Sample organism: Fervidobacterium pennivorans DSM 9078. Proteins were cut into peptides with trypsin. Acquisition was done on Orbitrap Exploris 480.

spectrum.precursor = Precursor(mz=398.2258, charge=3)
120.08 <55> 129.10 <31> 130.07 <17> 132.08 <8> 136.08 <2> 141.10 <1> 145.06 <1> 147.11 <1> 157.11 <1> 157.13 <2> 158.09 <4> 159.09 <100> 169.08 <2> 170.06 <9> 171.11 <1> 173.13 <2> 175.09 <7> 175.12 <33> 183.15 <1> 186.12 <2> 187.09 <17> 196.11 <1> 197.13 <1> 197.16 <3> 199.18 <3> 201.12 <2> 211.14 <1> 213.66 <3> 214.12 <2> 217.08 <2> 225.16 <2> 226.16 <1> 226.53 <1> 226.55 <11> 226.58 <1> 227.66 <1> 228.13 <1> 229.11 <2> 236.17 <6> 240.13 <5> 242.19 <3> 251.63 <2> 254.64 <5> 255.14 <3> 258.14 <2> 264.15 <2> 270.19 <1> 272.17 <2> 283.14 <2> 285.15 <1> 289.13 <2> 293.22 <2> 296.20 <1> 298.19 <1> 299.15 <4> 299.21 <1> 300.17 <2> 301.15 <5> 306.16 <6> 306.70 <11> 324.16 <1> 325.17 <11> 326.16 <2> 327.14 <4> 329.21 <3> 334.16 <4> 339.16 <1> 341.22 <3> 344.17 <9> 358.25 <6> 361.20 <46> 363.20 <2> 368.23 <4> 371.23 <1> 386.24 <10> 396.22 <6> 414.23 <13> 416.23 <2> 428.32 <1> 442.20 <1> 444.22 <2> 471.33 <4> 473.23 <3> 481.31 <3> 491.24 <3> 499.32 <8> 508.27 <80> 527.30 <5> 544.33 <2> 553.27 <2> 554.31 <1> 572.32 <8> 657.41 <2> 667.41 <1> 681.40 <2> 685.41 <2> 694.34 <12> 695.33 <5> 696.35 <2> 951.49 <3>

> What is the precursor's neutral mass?
1191.656 Da, calculated as (m/z − 1.00728) × 3.

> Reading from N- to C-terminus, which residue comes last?
Arginine, i.e. R.

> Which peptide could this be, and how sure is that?
#1 IKGSLWFWR [98%]

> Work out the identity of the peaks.
175.12 = y1 +R, 361.20 = y2 +W, 508.27 = y3 +F, 254.64 = y3²⁺, 694.34 = y4 +W, 951.49 = y7 +GSL, 242.19 = b2 +IK, 299.21 = b3 +G, 386.24 = b4 +S, 499.32 = b5 +L, 685.41 = b6 +W, 157.11 = y1-H2O, 158.09 = y1-NH3, 344.17 = y2-NH3, 491.24 = y3-NH3, 339.16 = y4-NH3²⁺, 225.16 = b2-NH3, 141.10 = b3-H2O²⁺, 368.23 = b4-H2O, 481.31 = b5-H2O, 358.25 = a4, 471.33 = a5, 657.41 = a6, 145.06 = GS internal, 173.13 = SL-CO internal, 186.12 = KG internal, 201.12 = SL internal, 240.13 = GSL-H2O internal, 258.14 = GSL internal, 272.17 = LW-CO internal, 300.17 = LW internal, 306.16 = WF-CO internal, 334.16 = WF internal, 444.22 = GSLW internal, 120.08 = imm F, 159.09 = imm W

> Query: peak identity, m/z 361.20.
mz=361.20; ion=y2; description=the last 2 residues (WR), charge 1+

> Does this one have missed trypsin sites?
The sequence shows 1: after K2.